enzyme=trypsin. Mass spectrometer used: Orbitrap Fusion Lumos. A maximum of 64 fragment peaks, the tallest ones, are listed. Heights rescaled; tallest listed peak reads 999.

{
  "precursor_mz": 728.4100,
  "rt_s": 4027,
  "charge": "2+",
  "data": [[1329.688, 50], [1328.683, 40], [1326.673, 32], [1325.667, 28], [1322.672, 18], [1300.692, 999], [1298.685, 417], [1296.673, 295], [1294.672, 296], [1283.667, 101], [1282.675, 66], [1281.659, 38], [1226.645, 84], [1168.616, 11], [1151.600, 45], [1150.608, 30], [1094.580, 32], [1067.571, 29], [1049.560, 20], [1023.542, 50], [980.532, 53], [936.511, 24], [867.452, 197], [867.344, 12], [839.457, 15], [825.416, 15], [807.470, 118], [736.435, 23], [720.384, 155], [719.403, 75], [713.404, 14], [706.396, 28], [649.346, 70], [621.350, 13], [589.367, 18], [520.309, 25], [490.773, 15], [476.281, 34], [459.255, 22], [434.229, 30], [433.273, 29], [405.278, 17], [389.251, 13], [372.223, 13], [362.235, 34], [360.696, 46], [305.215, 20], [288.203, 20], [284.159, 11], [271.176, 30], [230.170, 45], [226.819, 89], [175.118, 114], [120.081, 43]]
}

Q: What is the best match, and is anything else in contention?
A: [TMTpro]-GASEAFISTLR (confident)

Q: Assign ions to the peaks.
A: 120.081 = Imm-F; 175.118 = y1; 271.176 = y2-17; 288.203 = y2; 305.215 = tag ion; 362.235 = b1; 372.223 = y3-17; 389.251 = y3; 405.278 = a2; 433.273 = b2; 459.255 = y4-17; 476.281 = y4; 520.309 = b3; 589.367 = y5; 621.350 = a4; 649.346 = b4; 719.403 = prec-18^2; 720.384 = b5; 736.435 = y6; 807.470 = y7; 839.457 = a6; 867.452 = b6; 936.511 = y8; 980.532 = b7; 1023.542 = y9; 1049.560 = b8-18; 1067.571 = b8; 1094.580 = y10; 1150.608 = b9-18; 1168.616 = b9

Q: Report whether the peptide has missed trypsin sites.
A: Missed sites: 0.

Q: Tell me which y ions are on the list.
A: y1, y2, y3, y4, y5, y6, y7, y8, y9 and y10.

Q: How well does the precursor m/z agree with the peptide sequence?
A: Calculation gives m/z 728.4100, hence an error of 0.0 ppm.